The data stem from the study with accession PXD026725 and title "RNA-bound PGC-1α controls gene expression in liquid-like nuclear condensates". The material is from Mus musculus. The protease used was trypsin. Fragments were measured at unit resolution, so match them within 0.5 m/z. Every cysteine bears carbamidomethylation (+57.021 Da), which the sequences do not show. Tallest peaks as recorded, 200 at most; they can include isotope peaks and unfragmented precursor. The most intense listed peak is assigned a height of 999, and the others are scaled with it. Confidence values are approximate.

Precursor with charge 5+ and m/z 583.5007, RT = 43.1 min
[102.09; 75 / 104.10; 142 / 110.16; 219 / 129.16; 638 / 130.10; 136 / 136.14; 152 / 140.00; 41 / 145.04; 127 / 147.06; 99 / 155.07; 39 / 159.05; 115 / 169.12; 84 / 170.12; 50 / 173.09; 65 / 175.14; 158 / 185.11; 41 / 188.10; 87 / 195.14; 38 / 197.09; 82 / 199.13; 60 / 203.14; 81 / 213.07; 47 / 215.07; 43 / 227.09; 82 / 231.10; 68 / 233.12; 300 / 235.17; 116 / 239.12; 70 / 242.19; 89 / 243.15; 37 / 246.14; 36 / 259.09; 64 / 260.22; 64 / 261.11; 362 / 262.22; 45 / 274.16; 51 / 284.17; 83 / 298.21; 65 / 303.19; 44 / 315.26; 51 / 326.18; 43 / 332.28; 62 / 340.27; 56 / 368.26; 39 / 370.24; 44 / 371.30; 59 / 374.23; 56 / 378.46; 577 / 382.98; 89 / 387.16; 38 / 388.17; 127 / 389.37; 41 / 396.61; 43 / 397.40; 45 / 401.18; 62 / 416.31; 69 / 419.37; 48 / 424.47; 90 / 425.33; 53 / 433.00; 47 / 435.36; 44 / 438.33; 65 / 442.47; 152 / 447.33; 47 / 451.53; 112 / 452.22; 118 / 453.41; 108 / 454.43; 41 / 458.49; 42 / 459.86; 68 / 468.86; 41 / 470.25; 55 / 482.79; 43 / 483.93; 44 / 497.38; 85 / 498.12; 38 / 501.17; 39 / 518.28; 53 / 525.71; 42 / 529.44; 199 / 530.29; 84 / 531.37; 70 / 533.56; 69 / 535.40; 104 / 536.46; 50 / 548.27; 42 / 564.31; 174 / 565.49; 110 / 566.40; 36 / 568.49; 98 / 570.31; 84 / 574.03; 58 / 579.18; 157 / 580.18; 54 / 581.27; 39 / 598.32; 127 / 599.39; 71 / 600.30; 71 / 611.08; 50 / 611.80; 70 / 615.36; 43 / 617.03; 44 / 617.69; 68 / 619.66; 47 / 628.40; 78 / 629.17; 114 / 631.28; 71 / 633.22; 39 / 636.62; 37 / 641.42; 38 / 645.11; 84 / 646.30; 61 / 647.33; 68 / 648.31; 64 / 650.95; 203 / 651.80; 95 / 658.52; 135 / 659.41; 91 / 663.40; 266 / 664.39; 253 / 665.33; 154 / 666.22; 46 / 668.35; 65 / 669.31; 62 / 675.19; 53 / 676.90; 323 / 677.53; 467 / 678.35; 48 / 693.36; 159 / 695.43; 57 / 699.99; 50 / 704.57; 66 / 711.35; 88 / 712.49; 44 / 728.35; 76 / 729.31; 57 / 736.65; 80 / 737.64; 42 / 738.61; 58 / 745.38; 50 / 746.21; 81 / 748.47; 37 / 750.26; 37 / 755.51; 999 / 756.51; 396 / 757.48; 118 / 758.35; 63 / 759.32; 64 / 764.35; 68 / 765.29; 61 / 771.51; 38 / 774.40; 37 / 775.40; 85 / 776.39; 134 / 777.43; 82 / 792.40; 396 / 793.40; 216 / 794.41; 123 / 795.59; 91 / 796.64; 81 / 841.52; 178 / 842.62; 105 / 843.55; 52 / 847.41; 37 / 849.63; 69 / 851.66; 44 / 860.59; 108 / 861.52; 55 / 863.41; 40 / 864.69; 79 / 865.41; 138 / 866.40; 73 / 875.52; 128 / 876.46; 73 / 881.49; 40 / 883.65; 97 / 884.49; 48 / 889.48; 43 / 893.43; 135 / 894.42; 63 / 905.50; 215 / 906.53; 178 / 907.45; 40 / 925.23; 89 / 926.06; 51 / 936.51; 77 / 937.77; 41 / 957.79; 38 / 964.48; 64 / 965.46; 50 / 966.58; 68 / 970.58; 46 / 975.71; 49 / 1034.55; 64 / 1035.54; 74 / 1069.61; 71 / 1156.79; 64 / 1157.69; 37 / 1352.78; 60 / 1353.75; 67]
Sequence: VYREDETATEETHPVSWKPEIIKR - secure, 99%
Mods: none; Molecular formula: C129H201N35O42; Precursor mass error: +0.1 ppm; Cleavages seen: 18 of 23; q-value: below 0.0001; Protein: Pleiotropic regulator 1 (Plrg1, Q922V4); Position in protein: 487-510; Precursor neutral mass: 2912.467 Da; Order not shown by the fragments: V1-R3, E11-H13, P14-V15
Marked peaks: 110.16 = Imm-H; 136.14 = Imm-Y; 159.05 = Imm-W; 175.14 = y1; 235.17 = a2; 303.19 = y2; 378.46 = y6++; 416.31 = y3; 419.37 = b3; 442.47 = y7++; 529.44 = y4; 535.40 = y8++; 548.27 = b4; 658.52 = y5; 663.40 = b5; 676.90 = y11++; 736.65 = y12-H2O++; 755.51 = y6; 756.51 = y6 13C; 774.40 = b6-H2O; 775.40 = b6-NH3; 792.40 = b6; 793.40 = b6 13C; 860.59 = y14++; 875.52 = b7-H2O; 883.65 = y7; 884.49 = y7 13C; 893.43 = b7; 894.42 = b7 13C; 925.23 = y15++; 964.48 = b8; 1069.61 = y8; 1156.79 = y9; 1157.69 = y9 13C; 1352.78 = y11